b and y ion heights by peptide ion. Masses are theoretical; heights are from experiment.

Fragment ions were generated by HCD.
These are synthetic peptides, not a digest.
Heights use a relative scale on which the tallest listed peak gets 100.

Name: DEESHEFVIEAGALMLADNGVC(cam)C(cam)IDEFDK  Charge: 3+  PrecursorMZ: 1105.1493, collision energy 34
```
    mz 147.113 abund 68.55 "y1"
    mz 245.077 abund 18.21 "b2"
    mz 262.140 abund 20.95 "y2"
    mz 409.208 abund 30.20 "y3"
    mz 538.251 abund 23.67 "y4"
    mz 543.741 abund 12.54 "b9++"
    mz 598.210 abund 14.39 "b5"
    mz 608.262 abund 38.23 "b10++"
    mz 643.780 abund 11.59 "b11++"
    mz 653.278 abund 43.21 "y5"
    mz 672.291 abund 58.11 "b12++"
    mz 727.253 abund 35.40 "b6"
    mz 766.362 abund 22.46 "y6"
    mz 874.321 abund 44.75 "b7"
    mz 926.392 abund 18.80 "y7"
    mz 973.390 abund 100.00 "b8"
    mz 1215.516 abund 33.13 "b10"
    mz 1242.513 abund 22.57 "y10"
    mz 1286.554 abund 9.66 "b11"
    mz 1343.575 abund 24.72 "b12"
    mz 1356.556 abund 21.29 "y11"
    mz 1414.612 abund 48.12 "b13"
    mz 1471.583 abund 17.75 "y12"
    mz 1527.696 abund 11.68 "b14"
    mz 1542.620 abund 26.61 "y13"
    mz 1655.704 abund 10.19 "y14"
```

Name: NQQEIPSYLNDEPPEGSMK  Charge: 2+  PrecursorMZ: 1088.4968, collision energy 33
```
    mz 147.113 abund 5.78 "y1"
    mz 243.109 abund 26.46 "b2"
    mz 371.167 abund 26.95 "b3"
    mz 422.207 abund 5.53 "y4"
    mz 500.210 abund 48.29 "b4"
    mz 551.249 abund 5.29 "y5"
    mz 648.302 abund 11.86 "y6"
    mz 745.355 abund 100.00 "y7"
    mz 1103.467 abund 7.57 "y10"
    mz 1216.551 abund 7.64 "y11"
    mz 1563.700 abund 38.75 "y14"
```

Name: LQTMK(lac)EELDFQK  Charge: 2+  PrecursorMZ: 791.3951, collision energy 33
```
    mz 147.113 abund 21.34 "y1"
    mz 242.150 abund 84.81 "b2"
    mz 275.171 abund 15.31 "y2"
    mz 343.198 abund 36.67 "b3"
    mz 422.240 abund 48.58 "y3"
    mz 474.238 abund 2.74 "b4"
    mz 537.267 abund 43.58 "y4"
    mz 554.780 abund 8.25 "y8++"
    mz 620.300 abund 3.73 "y9++"
    mz 650.351 abund 32.91 "y5"
    mz 670.824 abund 1.47 "y10++"
    mz 674.354 abund 1.94 "b5"
    mz 779.393 abund 34.35 "y6"
    mz 803.397 abund 2.09 "b6"
    mz 908.436 abund 58.50 "y7"
    mz 932.439 abund 2.92 "b7"
    mz 1108.552 abund 69.04 "y8"
    mz 1160.550 abund 1.81 "b9"
    mz 1239.593 abund 45.02 "y9"
    mz 1340.640 abund 100.00 "y10"
```

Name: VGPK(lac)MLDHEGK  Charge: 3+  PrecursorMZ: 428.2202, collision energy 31
```
    mz 147.113 abund 23.75 "y1"
    mz 157.097 abund 46.07 "b2"
    mz 204.134 abund 48.19 "y2"
    mz 235.622 abund 16.28 "y4++"
    mz 254.150 abund 2.00 "b3"
    mz 293.135 abund 1.09 "y5++"
    mz 333.177 abund 23.30 "y3"
    mz 349.677 abund 8.28 "y6++"
    mz 407.212 abund 11.50 "b7++"
    mz 415.197 abund 12.51 "y7++"
    mz 454.266 abund 13.68 "b4"
    mz 470.236 abund 34.55 "y4"
    mz 475.742 abund 0.99 "b8++"
    mz 515.255 abund 9.53 "y8++"
    mz 540.263 abund 3.75 "b9++"
    mz 563.782 abund 59.81 "y9++"
    mz 585.263 abund 37.28 "y5"
    mz 592.292 abund 100.00 "y10++"
    mz 698.347 abund 25.49 "y6"
    mz 813.417 abund 4.71 "b7"
    mz 829.387 abund 27.49 "y7"
    mz 1029.503 abund 7.98 "y8"
```

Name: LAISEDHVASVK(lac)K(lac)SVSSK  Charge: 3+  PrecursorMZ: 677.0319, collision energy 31
```
    mz 147.113 abund 22.30 "y1"
    mz 185.128 abund 100.00 "b2"
    mz 234.145 abund 23.03 "y2"
    mz 298.213 abund 5.43 "b3"
    mz 321.177 abund 36.99 "y3"
    mz 354.200 abund 4.01 "y6++"
    mz 383.690 abund 1.67 "b7++"
    mz 385.245 abund 3.80 "b4"
    mz 420.245 abund 8.72 "y4"
    mz 454.258 abund 16.46 "y7++"
    mz 507.277 abund 40.14 "y5"
    mz 661.851 abund 0.20 "b12++"
    mz 700.891 abund 14.69 "y12++"
    mz 707.393 abund 38.35 "y6"
    mz 758.404 abund 14.29 "y13++"
    mz 761.909 abund 0.56 "b13++"
    mz 766.373 abund 4.34 "b7"
    mz 822.926 abund 0.94 "y14++"
    mz 865.441 abund 4.64 "b8"
    mz 866.442 abund 51.61 "y15++"
    mz 907.509 abund 27.00 "y7"
    mz 922.984 abund 70.46 "y16++"
    mz 936.479 abund 4.49 "b9"
    mz 958.502 abund 29.79 "y17++"
    mz 1006.578 abund 12.32 "y8"
    mz 1023.511 abund 4.10 "b10"
    mz 1093.610 abund 18.81 "y9"
    mz 1122.579 abund 3.42 "b11"
    mz 1164.647 abund 32.81 "y10"
    mz 1263.715 abund 6.77 "y11"
    mz 1322.695 abund 1.98 "b12"
    mz 1400.774 abund 1.02 "y12"
    mz 1515.801 abund 0.69 "y13"
```

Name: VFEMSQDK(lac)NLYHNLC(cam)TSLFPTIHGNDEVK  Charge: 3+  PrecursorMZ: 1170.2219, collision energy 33
```
    mz 147.113 abund 8.72 "y1"
    mz 246.181 abund 10.29 "y2"
    mz 247.144 abund 69.09 "b2"
    mz 375.224 abund 2.44 "y3"
    mz 376.187 abund 52.39 "b3"
    mz 399.691 abund 4.11 "y7++"
    mz 490.251 abund 5.10 "y4"
    mz 507.227 abund 2.87 "b4"
    mz 555.283 abund 16.75 "y10++"
    mz 576.255 abund 2.61 "b9++"
    mz 604.294 abund 6.69 "y5"
    mz 628.817 abund 6.90 "y11++"
    mz 661.315 abund 45.51 "y6"
    mz 798.374 abund 58.25 "y7"
    mz 911.458 abund 10.92 "y8"
    mz 1012.506 abund 9.95 "y9"
    mz 1109.559 abund 100.00 "y10"
    mz 1256.627 abund 32.06 "y11"
    mz 1264.588 abund 5.15 "b10"
    mz 1369.711 abund 8.64 "y12"
    mz 1394.174 abund 3.38 "y23++"
    mz 1456.743 abund 8.54 "y13"
    mz 1557.791 abund 9.91 "y14"
    mz 1564.710 abund 3.04 "b12"
```

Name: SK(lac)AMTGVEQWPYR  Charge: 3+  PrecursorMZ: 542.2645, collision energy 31
```
    mz 175.119 abund 56.15 "y1"
    mz 288.155 abund 30.32 "b2"
    mz 311.161 abund 4.25 "y4++"
    mz 324.655 abund 0.61 "b6++"
    mz 338.182 abund 18.59 "y2"
    mz 359.193 abund 24.99 "b3"
    mz 435.235 abund 100.00 "y3"
    mz 439.711 abund 2.03 "y6++"
    mz 489.246 abund 4.39 "y7++"
    mz 490.233 abund 5.62 "b4"
    mz 591.281 abund 3.92 "b5"
    mz 621.314 abund 66.21 "y4"
    mz 648.302 abund 26.10 "b6"
    mz 747.371 abund 12.29 "b7"
    mz 749.373 abund 22.11 "y5"
    mz 876.413 abund 4.00 "b8"
    mz 878.416 abund 21.91 "y6"
    mz 1004.472 abund 1.86 "b9"
    mz 1034.505 abund 3.42 "y8"
```

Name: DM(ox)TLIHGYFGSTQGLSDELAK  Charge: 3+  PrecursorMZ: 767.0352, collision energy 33
```
    mz 147.113 abund 23.44 "y1"
    mz 218.150 abund 19.91 "y2"
    mz 263.070 abund 18.73 "b2"
    mz 331.234 abund 12.34 "y3"
    mz 364.117 abund 11.51 "b3"
    mz 460.277 abund 9.27 "y4"
    mz 477.201 abund 6.43 "b4"
    mz 531.277 abund 3.07 "y10++"
    mz 575.304 abund 10.64 "y5"
    mz 662.336 abund 52.88 "y6"
    mz 727.344 abund 11.61 "b6"
    mz 775.420 abund 19.93 "y7"
    mz 784.366 abund 9.01 "b7"
    mz 832.441 abund 100.00 "y8"
    mz 855.410 abund 3.85 "y16++"
    mz 947.429 abund 26.61 "b8"
    mz 960.500 abund 26.22 "y9"
    mz 1019.018 abund 3.56 "y19++"
    mz 1061.547 abund 11.44 "y10"
    mz 1094.498 abund 13.81 "b9"
    mz 1148.579 abund 3.90 "y11"
    mz 1151.519 abund 15.88 "b10"
    mz 1205.601 abund 9.48 "y12"
    mz 1238.551 abund 8.52 "b11"
    mz 1524.679 abund 4.81 "b14"
```